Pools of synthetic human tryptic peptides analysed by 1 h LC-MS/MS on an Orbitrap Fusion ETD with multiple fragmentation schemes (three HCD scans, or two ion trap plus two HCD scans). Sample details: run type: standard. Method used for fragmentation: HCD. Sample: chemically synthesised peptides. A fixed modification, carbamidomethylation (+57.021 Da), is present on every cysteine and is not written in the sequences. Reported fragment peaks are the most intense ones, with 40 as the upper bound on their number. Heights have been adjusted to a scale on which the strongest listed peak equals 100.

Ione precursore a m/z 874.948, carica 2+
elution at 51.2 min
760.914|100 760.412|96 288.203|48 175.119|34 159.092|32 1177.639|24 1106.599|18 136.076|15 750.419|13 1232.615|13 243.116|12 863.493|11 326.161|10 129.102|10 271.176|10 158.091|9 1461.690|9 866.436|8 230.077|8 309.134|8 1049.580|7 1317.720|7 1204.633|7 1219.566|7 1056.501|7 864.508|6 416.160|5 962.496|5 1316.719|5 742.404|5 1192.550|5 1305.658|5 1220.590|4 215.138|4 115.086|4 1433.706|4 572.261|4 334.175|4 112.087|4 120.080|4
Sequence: NDWRAGWIGYLELR
Confidence: 99%
Mods: none
Elemental formula: C81H117N23O21
Calculated monoisotopic mass: 1747.8794 Da
Bonds covered: 11 of 13
Precursor neutral mass: 1747.881 Da
Peak assignments:
R-NH3 immonium: 112.087
Y immonium: 136.076
y1-NH3+: 158.091
W immonium: 159.092
y1+: 175.119
b2+: 230.077
y2-NH3+: 271.176
y2+: 288.203
int IGY: 334.175
b3+: 416.160
b4+: 572.261
y6+: 750.419
y12++: 760.412
y12++ iso1: 760.914
y7+: 863.493
parent-NH3++: 866.436
y8+: 1049.580
b9+: 1056.501
y9+: 1106.599
y10+: 1177.639
b10+: 1219.566
y11-NH3+: 1316.719
y11-NH3+ iso1: 1317.720
a12+: 1433.706
b12+: 1461.690